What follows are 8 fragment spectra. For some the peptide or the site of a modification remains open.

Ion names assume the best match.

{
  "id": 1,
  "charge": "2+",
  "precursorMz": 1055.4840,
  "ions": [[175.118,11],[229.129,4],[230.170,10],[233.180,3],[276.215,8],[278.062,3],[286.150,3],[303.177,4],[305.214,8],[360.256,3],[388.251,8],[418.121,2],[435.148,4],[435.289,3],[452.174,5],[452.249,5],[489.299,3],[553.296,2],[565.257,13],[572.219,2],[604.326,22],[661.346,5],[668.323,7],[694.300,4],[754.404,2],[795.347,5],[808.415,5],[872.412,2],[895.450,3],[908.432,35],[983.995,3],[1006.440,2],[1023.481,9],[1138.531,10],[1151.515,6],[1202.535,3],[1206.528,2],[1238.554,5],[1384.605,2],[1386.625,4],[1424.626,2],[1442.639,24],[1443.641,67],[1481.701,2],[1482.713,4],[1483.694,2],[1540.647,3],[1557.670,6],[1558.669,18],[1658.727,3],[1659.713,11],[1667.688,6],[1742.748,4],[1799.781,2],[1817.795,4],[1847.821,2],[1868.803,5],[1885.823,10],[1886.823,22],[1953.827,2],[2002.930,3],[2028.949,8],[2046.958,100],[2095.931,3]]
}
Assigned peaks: 175.118: y1; 286.150: y2-NH3; 303.177: y2; 305.214: cleaved tag; 435.148: y3-NH3; 452.174: y3; 452.249: b1; 489.299: b2-CH4SO; 553.296: b2; 565.257: y4; 604.326: b3-CH4SO; 661.346: b4-CH4SO; 668.323: b3; 694.300: y5; 795.347: y6; 808.415: b5-CH4SO; 872.412: b5; 895.450: b6-CH4SO; 908.432: y7; 1006.440: y8-NH3; 1023.481: prec-CH4SO++; 1138.531: b9-CH4SO; 1151.515: y10; 1202.535: b9; 1238.554: y11; 1424.626: y13-H2O; 1442.639: y13; 1481.701: b12-CH4SO; 1540.647: y14-NH3; 1557.670: y14
Suggested sequence: [+304.2071]-M[+15.9949]TN[+0.9840]GFSGADLTEIC[+45.9877]QR
ID confidence: 90%
Neutral mass: 2108.953 Da

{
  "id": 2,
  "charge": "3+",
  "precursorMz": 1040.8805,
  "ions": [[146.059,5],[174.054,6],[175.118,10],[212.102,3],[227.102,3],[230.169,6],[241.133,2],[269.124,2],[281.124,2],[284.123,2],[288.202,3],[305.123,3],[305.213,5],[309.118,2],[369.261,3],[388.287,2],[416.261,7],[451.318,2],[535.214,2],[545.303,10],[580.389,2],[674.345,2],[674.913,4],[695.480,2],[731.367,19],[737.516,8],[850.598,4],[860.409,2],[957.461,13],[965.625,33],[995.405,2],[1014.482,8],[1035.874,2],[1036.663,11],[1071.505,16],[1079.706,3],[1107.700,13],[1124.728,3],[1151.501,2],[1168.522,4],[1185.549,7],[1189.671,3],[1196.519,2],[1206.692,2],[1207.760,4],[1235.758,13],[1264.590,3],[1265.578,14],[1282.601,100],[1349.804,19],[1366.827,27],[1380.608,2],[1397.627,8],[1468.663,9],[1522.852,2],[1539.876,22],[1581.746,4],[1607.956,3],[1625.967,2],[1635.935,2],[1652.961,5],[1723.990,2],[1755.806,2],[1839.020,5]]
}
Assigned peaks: 175.118: y1; 212.102: int(PN); 227.102: int(PE); 269.124: int(PNG); 284.123: int(ADP); 288.202: y2; 305.123: int(NW(+3.99)); 305.213: cleaved tag; 369.261: b1++; 416.261: y3; 545.303: y4; 674.345: y5; 731.367: y6; 737.516: b1; 850.598: b2; 860.409: y7; 957.461: y8; 965.625: b3; 1014.482: y9; 1036.663: b4; 1071.505: y10; 1079.706: a5; 1107.700: b5; 1168.522: y11-NH3; 1185.549: y11; 1207.760: a6; 1235.758: b6; 1264.590: y12-H2O; 1265.578: y12-NH3; 1282.601: y12; 1349.804: b7; 1380.608: y13-NH3; 1397.627: y13; 1468.663: y14; 1522.852: b8-NH3; 1539.876: b8; 1581.746: y15; 1635.935: b9-NH3; 1652.961: b9; 1723.990: b10; 1839.020: b11
Suggested sequence: (+304.21)-K(+304.21)IDAAQNW(+3.99)LADPNGGPEGEEQIR
ID confidence: 90%
Modified residues: a TMTpro tag on the N-terminus, a TMTpro tag on K1 and oxidation to kynurenine on W8
Bond coverage: 22 of 22
Neutral mass: 3119.620 Da
Residues the ladder does not order: none

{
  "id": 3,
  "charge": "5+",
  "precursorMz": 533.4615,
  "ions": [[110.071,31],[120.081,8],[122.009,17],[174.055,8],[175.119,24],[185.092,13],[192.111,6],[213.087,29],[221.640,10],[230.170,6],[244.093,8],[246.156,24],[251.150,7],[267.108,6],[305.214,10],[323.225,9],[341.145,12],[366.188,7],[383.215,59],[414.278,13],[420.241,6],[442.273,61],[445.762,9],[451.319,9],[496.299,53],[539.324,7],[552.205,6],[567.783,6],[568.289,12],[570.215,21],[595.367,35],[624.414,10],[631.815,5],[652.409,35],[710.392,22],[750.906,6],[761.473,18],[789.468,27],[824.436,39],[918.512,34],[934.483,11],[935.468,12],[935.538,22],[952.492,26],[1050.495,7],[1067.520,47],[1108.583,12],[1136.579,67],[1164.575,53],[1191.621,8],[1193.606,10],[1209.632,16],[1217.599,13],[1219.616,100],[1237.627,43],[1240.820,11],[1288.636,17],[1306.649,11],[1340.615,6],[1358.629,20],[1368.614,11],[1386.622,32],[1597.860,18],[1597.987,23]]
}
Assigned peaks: 110.071: imm. H; 175.119: y1; 185.092: int(PD-CO); 192.111: y3++; 213.087: int(PD); 221.640: b1++; 244.093: int(DQ); 246.156: y2; 251.150: int(LH); 267.108: int(HE); 305.214: cleaved tag; 341.145: int(PDQ); 366.188: y3-NH3; 383.215: y3; 414.278: a1; 442.273: b1; 496.299: y4; 539.324: b2; 570.215: int(PDQND); 595.367: y5; 624.414: a3; 652.409: b3; 710.392: y6; 761.473: a4; 789.468: b4; 824.436: y7; 918.512: b5; 934.483: y8-H2O; 935.468: y8-NH3; 952.492: y8; 1050.495: y9-NH3; 1067.520: y9; 1108.583: a6; 1136.579: b6; 1164.575: y10; 1209.632: a7; 1219.616: b7-H2O; 1237.627: b7; 1358.629: a8; 1368.614: b8-H2O; 1386.622: b8
Suggested sequence: [+304.2071]-HPLHEW[+31.9898]TC[+45.9877]LPDQNDVIHAR
ID confidence: 40%
Other contenders: something else, probability 60%
Neutral mass: 2662.271 Da

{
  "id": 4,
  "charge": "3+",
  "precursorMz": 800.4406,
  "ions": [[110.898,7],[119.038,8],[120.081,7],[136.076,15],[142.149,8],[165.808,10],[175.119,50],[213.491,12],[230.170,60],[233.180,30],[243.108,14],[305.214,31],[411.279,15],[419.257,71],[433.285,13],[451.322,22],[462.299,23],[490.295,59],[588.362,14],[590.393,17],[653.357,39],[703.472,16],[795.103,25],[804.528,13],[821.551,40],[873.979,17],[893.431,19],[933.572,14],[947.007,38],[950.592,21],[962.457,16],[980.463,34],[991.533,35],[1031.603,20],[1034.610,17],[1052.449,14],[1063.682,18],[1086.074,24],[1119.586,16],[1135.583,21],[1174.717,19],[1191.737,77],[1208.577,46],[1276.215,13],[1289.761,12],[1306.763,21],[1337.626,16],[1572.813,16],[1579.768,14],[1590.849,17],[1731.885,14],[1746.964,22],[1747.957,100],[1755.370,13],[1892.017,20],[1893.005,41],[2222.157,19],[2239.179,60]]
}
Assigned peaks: 136.076: imm. Y; 175.119: y1; 305.214: cleaved tag; 411.279: y4++; 419.257: b1; 462.299: a2; 490.295: b2; 590.393: y2-NH3; 653.357: b3; 703.472: y3-NH3; 804.528: y4-NH3; 821.551: y4; 873.979: y12++; 893.431: b5; 933.572: y5-NH3; 947.007: y13-NH3++; 950.592: y5; 962.457: b6-H2O; 980.463: b6; 1063.682: y6; 1174.717: y7-NH3; 1191.737: y7; 1208.577: b8; 1306.763: y8; 1746.964: y12; 1892.017: y13-H2O; 1893.005: y13-NH3
Suggested sequence: (+304.21)-NAYE(-18.01)ESLDQLETLK(+304.21)R
ID confidence: 45%
Other contenders: (+304.21)-NAYEE(-18.01)SLDQLETLK(+304.21)R, probability 45%
Neutral mass: 2398.300 Da

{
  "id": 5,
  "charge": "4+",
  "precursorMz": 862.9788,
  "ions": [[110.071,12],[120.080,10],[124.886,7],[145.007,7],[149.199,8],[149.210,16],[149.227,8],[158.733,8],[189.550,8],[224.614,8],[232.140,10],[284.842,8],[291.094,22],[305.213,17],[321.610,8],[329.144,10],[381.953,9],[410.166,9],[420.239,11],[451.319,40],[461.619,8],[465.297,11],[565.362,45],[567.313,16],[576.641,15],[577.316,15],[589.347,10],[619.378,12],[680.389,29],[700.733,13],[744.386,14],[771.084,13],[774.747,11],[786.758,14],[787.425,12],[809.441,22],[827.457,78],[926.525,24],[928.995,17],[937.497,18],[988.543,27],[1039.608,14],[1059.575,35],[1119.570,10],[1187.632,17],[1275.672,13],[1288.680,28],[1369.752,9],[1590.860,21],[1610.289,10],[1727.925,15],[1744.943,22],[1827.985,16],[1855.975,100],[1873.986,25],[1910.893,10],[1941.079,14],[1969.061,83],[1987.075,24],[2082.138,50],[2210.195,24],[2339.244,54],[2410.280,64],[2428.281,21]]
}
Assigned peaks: 110.071: imm. H; 120.080: imm. F; 305.213: cleaved tag; 329.144: int(QEA); 451.319: y1; 565.362: y2; 576.641: b10+++; 680.389: y3; 744.386: b4; 787.425: b9-NH3++; 809.441: y4-H2O; 827.457: y4; 926.525: y5; 1039.608: y6; 1590.860: b9; 1727.925: b10; 1827.985: a11; 1855.975: b11; 1969.061: b12; 2082.138: b13; 2210.195: b14; 2339.244: b15; 2410.280: b16
Suggested sequence: (+304.21)-N(-17.03)NIDK(+304.21)LEGDHQLIQEALVFDNK(+304.21)
ID confidence: 35%
Other contenders: (+304.21)-NN(-17.03)IDK(+304.21)LEGDHQLIQEALVFDNK(+304.21), probability 35%; something else, probability 30%
Neutral mass: 3447.886 Da

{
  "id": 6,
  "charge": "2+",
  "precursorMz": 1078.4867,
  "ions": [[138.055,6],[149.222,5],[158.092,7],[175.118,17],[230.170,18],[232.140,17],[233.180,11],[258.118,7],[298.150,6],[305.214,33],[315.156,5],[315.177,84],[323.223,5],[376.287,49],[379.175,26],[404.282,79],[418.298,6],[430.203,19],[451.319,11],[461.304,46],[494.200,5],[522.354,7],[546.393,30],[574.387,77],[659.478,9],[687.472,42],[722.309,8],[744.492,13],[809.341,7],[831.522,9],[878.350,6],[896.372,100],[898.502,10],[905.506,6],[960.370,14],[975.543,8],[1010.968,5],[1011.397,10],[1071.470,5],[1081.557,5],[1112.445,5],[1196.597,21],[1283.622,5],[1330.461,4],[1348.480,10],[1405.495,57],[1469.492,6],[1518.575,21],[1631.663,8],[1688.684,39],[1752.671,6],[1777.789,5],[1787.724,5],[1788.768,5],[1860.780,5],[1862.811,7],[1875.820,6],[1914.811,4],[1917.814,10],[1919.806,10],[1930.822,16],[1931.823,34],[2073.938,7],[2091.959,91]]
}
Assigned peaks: 158.092: y1-NH3; 175.118: y1; 232.140: y2; 305.214: cleaved tag; 315.177: y3-CH4SO; 376.287: a1; 379.175: y3; 404.282: b1; 430.203: y4-CH4SO; 461.304: b2; 494.200: y4; 546.393: a3; 574.387: b3; 659.478: a4; 687.472: b4; 722.309: y6-CH4SO; 744.492: b5; 809.341: y7-CH4SO; 831.522: b6; 896.372: y8-CH4SO; 960.370: y8; 1011.397: y9-CH4SO; 1112.445: y10-CH4SO; 1196.597: b9; 1283.622: b10; 1348.480: y12-CH4SO; 1405.495: y13-CH4SO; 1469.492: y13; 1518.575: y14-CH4SO; 1631.663: y15-CH4SO; 1688.684: y16-CH4SO; 1752.671: y16; 1777.789: b14
Suggested sequence: [+304.2071]-VGLIGSC[+45.9877]TN[+0.9840]SSYEDM[+15.9949]GR
ID confidence: 90%
Neutral mass: 2154.959 Da

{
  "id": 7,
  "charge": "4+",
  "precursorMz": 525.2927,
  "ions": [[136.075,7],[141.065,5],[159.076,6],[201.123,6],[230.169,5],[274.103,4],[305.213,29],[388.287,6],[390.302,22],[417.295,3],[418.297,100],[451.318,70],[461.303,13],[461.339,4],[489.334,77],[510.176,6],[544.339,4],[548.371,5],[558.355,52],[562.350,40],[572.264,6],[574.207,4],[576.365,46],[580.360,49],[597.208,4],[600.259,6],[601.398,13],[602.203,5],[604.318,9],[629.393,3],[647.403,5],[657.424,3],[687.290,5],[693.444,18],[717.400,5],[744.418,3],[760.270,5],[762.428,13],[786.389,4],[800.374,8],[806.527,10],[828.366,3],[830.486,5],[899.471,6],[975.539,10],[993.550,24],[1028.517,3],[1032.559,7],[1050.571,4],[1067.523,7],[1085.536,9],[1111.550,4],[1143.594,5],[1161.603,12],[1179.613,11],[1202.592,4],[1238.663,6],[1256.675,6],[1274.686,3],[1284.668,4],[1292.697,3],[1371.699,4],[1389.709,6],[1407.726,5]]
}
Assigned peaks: 136.075: imm. Y; 141.065: int(AS-H2O); 159.076: int(AS); 305.213: cleaved tag; 390.302: a1; 418.297: b1; 451.318: y1; 461.339: a2; 489.334: b2; 548.371: a3; 558.355: b3-H2O; 562.350: y2-H2O; 576.365: b3; 580.360: y2; 629.393: b4-H2O; 647.403: b4; 693.444: y3; 786.389: b5; 806.527: y4; 899.471: b6; 1028.517: b7; 1111.550: b8-H2O
Suggested sequence: (+304.21)-LASADIETYLLEK(+304.21) + an aluminium ion in place of three protons (+23.958 Da) (site open)
ID confidence: 90%
Neutral mass: 2097.142 Da

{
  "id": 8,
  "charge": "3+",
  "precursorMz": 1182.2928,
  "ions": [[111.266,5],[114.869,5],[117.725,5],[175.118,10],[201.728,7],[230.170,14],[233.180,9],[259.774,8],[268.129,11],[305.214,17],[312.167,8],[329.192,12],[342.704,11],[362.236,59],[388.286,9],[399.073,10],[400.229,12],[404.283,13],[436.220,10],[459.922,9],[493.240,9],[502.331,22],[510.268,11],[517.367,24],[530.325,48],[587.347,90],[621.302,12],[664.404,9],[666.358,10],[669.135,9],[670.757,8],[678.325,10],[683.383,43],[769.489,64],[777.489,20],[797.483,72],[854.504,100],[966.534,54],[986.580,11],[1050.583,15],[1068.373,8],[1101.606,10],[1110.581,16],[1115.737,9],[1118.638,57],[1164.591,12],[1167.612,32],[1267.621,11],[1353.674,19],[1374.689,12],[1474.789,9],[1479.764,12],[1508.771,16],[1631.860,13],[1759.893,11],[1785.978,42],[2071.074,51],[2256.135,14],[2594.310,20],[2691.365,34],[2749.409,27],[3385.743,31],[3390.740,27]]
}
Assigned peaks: 175.118: y1; 268.129: int(GPP(+15.99)); 305.214: cleaved tag; 312.167: y3-NH3; 329.192: y3; 362.236: b1; 400.229: y4; 436.220: int(PP(+15.99)GPA); 493.240: int(PP(+15.99)GPAG); 502.331: a3; 530.325: b3; 587.347: b4; 666.358: y7-NH3; 683.383: y7; 769.489: a6; 797.483: b6; 854.504: b7; 966.534: y10; 1110.581: y12; 1167.612: y13; 1353.674: y15; 1374.689: y27++; 1474.789: b14; 1479.764: y29++; 1759.893: b17; 1785.978: y16; 2071.074: y19; 2256.135: y21; 2594.310: y25; 2691.365: y26; 2749.409: b25
Suggested sequence: (+304.21)-GPAGPIGPP(+15.99)GPAGQP(+15.99)GDK(+304.21)GEGGSP(+15.99)GLP(+15.99)GIAGPR
ID confidence: 65%
Other contenders: something else, probability 35%
Neutral mass: 3543.857 Da

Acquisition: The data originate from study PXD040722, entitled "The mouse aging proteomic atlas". Organism(s): Mus musculus. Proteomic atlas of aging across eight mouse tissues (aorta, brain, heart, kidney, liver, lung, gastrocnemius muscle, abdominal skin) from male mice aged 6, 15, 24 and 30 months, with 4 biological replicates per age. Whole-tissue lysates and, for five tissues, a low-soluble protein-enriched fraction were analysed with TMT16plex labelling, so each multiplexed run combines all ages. Protease used: trypsin. Instrument: Orbitrap Fusion Lumos.